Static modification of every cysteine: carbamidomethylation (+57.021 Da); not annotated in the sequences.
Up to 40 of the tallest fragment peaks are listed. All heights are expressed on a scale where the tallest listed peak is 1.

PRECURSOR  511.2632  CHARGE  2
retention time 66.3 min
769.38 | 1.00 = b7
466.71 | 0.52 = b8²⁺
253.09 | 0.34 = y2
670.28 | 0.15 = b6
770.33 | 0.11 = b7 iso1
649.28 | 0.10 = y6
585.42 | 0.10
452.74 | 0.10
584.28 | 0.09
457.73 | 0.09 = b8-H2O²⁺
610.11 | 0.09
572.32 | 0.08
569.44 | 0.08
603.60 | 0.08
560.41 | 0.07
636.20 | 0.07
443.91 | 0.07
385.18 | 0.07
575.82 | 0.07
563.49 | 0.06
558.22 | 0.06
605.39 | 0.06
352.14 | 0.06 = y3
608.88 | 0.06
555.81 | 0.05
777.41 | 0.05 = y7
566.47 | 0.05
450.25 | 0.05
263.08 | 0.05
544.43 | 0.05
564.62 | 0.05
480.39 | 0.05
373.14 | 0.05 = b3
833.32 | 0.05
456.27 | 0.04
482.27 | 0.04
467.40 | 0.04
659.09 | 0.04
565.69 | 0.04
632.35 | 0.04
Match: DEKPSIVYA, 99%
Precursor mass error: -0.9 ppm | Intensity explained: 57% | Backbone bonds with an ion: 5 of 8 | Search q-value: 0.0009 | Protein: Hydrolase C26A3.11 (SPAC26A3.11, Q10166) | Protein's organism: Schizosaccharomyces pombe | Observed mass: 1020.512 Da | Residues the ladder does not order: D1-E2, P4-I6

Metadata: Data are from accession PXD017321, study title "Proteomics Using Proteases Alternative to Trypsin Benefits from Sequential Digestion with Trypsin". Species of origin: Schizosaccharomyces pombe OY26. How were the spectra acquired? On LTQ Orbitrap Elite, using CID. Fragments were measured at unit resolution, so match them within 0.5 m/z.